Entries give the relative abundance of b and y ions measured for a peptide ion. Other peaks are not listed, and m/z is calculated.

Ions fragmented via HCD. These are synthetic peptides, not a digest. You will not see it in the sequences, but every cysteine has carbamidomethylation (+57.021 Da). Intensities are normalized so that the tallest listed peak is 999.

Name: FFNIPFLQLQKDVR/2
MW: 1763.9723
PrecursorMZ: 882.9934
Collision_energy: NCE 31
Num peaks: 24
175.119 35 y1
274.187 124 y2
295.144 186 b2
389.214 40 y3
409.187 676 b3
517.309 30 y4
522.271 77 b4
573.835 8 y9^2+
619.324 9 b5
622.362 378 y10^2+
645.368 37 y5
678.904 47 y11^2+
735.925 34 y12^2+
758.452 64 y6
766.392 8 b6
809.459 9 y13^2+
886.510 76 y7
999.595 47 y8
1007.535 9 b8
1146.663 56 y9
1243.716 999 y10
1356.800 10 y11
1470.843 28 y12
1491.799 19 b12

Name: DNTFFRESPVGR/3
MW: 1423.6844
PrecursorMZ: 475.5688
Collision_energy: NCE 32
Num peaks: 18
175.119 117 y1
214.634 145 y4^2+
230.077 219 b2
232.140 118 y2
258.150 18 y5^2+
331.125 46 b3
331.209 119 y3
400.722 153 y7^2+
428.262 417 y4
474.257 948 y8^2+
478.193 13 b4
515.294 123 y5
547.791 898 y9^2+
598.315 999 y10^2+
644.336 113 y6
655.336 46 y11^2+
910.405 10 b7
997.437 8 b8

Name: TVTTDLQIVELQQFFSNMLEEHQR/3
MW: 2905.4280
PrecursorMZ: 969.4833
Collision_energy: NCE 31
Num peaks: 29
175.119 134 y1
201.123 999 b2
302.171 209 b3
303.178 322 y2
403.219 118 b4
440.236 299 y3
518.246 216 b5
569.279 351 y4
698.322 298 y5
719.333 113 y11^2+
759.388 191 b7
811.406 321 y6
847.391 135 y13^2+
872.472 137 b8
903.933 167 y14^2+
942.446 211 y7
968.455 281 y15^2+
1017.989 519 y16^2+
1056.489 208 y8
1074.531 408 y17^2+
1138.560 385 y18^2+
1143.521 438 y9
1195.102 178 y19^2+
1290.590 508 y10
1303.139 114 y21^2+
1353.663 476 y22^2+
1437.658 419 y11
1565.717 261 y12
1693.775 194 y13

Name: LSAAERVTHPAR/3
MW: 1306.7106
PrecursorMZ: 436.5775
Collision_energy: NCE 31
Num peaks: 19
172.108 14 y3^2+
175.119 177 y1
201.123 72 b2
240.638 7 y4^2+
246.156 21 y2
343.209 111 y3
418.746 45 y7^2+
472.240 26 b5
480.268 62 y4
483.262 29 b9^2+
483.267 29 y8^2+
518.786 119 y9^2+
554.305 503 y10^2+
567.307 7 b11^2+
581.315 30 y5
597.821 999 y11^2+
628.341 13 b6
680.384 19 y6
828.457 11 b8

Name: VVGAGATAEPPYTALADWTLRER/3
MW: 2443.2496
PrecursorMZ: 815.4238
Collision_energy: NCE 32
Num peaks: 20
175.119 159 y1
199.144 161 b2
256.166 263 b3
304.162 15 y2
327.203 43 b4
384.224 16 b5
430.741 35 y6^2+
455.261 31 b6
756.389 21 b9
796.415 66 y13^2+
844.941 999 y14^2+
860.474 164 y6
909.463 157 y15^2+
944.981 197 y16^2+
975.501 20 y7
995.505 303 y17^2+
1031.024 108 y18^2+
1059.534 252 y19^2+
1095.053 34 y20^2+
1123.564 258 y21^2+

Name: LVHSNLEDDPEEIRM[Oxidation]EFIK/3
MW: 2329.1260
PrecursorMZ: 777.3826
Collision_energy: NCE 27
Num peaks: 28
147.113 111 y1
213.160 42 b2
260.197 48 y2
350.219 324 b3
407.265 42 y3
437.251 72 b4
476.768 36 y7^2+
541.289 27 y8^2+
551.294 42 b5
654.337 999 y10^2+
664.378 49 b6
711.850 114 y11^2+
769.364 105 y12^2+
793.420 29 b7
833.885 90 y13^2+
839.444 17 y6
890.427 100 y14^2+
897.920 15 b15^2+
908.447 46 b8
947.449 164 y15^2+
952.528 21 y7
962.441 64 b16^2+
990.965 481 y16^2+
1023.474 327 b9
1035.975 68 b17^2+
1059.494 146 y17^2+
1092.518 88 b18^2+
1307.666 45 y10

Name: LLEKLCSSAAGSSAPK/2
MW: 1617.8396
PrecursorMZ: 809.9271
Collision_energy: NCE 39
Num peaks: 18
147.113 293 y1
227.175 438 b2
244.166 999 y2
315.203 187 y3
356.218 98 b3
402.235 117 y4
484.313 70 b4
489.267 87 y5
546.288 218 y6
597.397 138 b5
617.325 118 y7
632.322 79 y13^2+
688.348 87 b14^2+
688.362 87 y8
775.394 116 y9
862.427 203 y10
1022.457 252 y11
1135.541 197 y12

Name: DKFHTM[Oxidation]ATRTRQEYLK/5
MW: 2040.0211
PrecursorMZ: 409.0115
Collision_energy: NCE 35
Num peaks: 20
147.113 999 y1
244.129 150 b2
260.197 174 y2
264.632 185 b4^2+
315.156 39 b5^2+
365.209 79 y8^3+
391.198 148 b3
398.891 40 y9^3+
422.570 186 y10^3+
423.260 50 y3
469.259 163 y7^2+
471.582 116 y11^3+
497.249 57 b12^3+
505.265 227 y12^3+
528.257 128 b4
540.263 200 b13^3+
550.951 129 y13^3+
594.618 87 b14^3+
633.352 72 y10^2+
706.869 63 y11^2+

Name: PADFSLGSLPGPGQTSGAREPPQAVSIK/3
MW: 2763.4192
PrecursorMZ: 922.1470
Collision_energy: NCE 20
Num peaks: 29
147.113 4 y1
169.097 15 b2
260.197 4 y2
284.124 52 b3
347.229 9 y3
431.193 49 b4
518.225 39 b5
631.309 68 b6
688.330 25 b7
720.894 3 y14^2+
775.362 36 b8
839.499 13 y8
861.960 29 y17^2+
888.446 176 b9
890.471 42 y18^2+
938.997 999 y19^2+
963.471 11 b20^2+
968.541 4 y9
985.499 9 b10
995.539 98 y20^2+
1039.055 90 y21^2+
1042.520 6 b11
1067.566 246 y22^2+
1124.108 73 y23^2+
1160.072 5 b24^2+
1167.624 60 y24^2+
1209.606 9 b25^2+
1241.158 16 y25^2+
1298.672 15 y26^2+

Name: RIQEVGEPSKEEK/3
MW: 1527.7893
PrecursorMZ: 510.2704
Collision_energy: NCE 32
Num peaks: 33
147.113 74 y1
199.629 15 b3^2+
264.150 76 b4^2+
270.192 66 b2
276.155 120 y2
310.666 4 y5^2+
313.685 66 b5^2+
342.195 53 b6^2+
359.193 812 y6^2+
398.251 195 b3
405.198 47 y3
406.717 7 b7^2+
423.714 6 y7^2+
452.225 61 y8^2+
501.759 56 y9^2+
527.294 935 b4
533.293 72 y4
562.807 4 b10^2+
566.280 4 y10^2+
620.325 182 y5
626.362 301 b5
627.328 153 b11^2+
630.309 19 y11^2+
683.383 673 b6
691.849 60 b12^2+
717.378 999 y6
812.426 557 b7
846.420 38 y7
903.442 274 y8
996.511 23 b9
1002.510 24 y9
1124.606 6 b10
1131.553 4 y10

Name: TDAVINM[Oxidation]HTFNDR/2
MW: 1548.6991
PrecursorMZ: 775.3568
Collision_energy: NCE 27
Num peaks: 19
175.119 211 y1
217.082 252 b2
288.119 999 b3
290.146 108 y2
387.187 789 b4
404.189 109 y3
500.271 143 b5
525.725 198 y8^2+
551.257 284 y4
573.766 99 b10^2+
582.267 627 y9^2+
631.801 356 y10^2+
652.305 312 y5
667.320 684 y11^2+
789.364 367 y6
898.409 175 b8
936.399 220 y7
1050.442 929 y8
1163.526 700 y9

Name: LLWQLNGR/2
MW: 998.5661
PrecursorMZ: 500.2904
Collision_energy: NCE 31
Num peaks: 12
175.119 51 y1
227.175 163 b2
232.140 35 y2
346.183 140 y3
387.206 151 y6^2+
413.255 18 b3
443.748 15 y7^2+
459.267 416 y4
541.313 16 b4
587.326 548 y5
773.405 999 y6
886.489 105 y7